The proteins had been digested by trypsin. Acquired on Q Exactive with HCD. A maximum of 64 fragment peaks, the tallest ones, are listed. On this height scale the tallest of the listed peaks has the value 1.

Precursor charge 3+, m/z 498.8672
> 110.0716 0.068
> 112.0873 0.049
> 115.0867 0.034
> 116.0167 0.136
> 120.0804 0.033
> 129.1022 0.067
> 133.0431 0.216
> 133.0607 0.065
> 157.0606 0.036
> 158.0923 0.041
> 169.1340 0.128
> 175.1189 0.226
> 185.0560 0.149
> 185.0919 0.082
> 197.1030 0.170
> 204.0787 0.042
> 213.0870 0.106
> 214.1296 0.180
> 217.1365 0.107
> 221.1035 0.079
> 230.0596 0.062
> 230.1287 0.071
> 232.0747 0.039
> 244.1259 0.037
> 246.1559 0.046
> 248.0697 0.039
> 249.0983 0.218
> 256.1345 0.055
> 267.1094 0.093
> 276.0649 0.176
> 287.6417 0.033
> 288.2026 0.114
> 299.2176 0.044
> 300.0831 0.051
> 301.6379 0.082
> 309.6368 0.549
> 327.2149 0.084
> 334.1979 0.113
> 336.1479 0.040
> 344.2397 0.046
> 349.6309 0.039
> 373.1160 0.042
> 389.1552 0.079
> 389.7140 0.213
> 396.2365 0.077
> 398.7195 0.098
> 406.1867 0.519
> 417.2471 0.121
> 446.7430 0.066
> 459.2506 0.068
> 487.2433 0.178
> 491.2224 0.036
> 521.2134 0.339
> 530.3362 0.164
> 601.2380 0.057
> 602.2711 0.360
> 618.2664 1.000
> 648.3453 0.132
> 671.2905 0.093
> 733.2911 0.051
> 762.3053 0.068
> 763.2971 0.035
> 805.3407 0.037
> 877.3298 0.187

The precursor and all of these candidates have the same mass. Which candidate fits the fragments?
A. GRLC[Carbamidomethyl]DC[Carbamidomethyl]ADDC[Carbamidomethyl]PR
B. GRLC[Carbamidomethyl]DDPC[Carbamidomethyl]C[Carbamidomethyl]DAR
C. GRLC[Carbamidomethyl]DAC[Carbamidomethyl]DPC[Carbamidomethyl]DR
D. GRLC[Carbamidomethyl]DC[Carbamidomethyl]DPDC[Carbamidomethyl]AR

D fits best.

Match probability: 99%
What each peak is: 112.0873 [imm(R-NH3)], 133.0431 [imm(C(cam))], 158.0923 [y(1)-NH3], 175.1189 [y(1)], 185.0919 [int DP-CO], 197.1030 [b(2)-NH3], 204.0787 [int C[Carbamidomethyl]A-CO], 213.0870 [int DP], 214.1296 [b(2)], 232.0747 [int C[Carbamidomethyl]A], 244.1259 [b(4)++], 246.1559 [y(2)], 248.0697 [int C[Carbamidomethyl]D-CO], 276.0649 [int C[Carbamidomethyl]D], 299.2176 [a(3)], 301.6379 [b(5)++], 309.6368 [y(5)++], 327.2149 [b(3)], 373.1160 [int C[Carbamidomethyl]DP], 406.1867 [y(3)], 459.2506 [a(4)], 487.2433 [b(4)], 521.2134 [y(4)], 601.2380 [y(5)-NH3], 602.2711 [b(5)], 618.2664 [y(5)], 733.2911 [y(6)], 762.3053 [b(6)], 877.3298 [b(7)]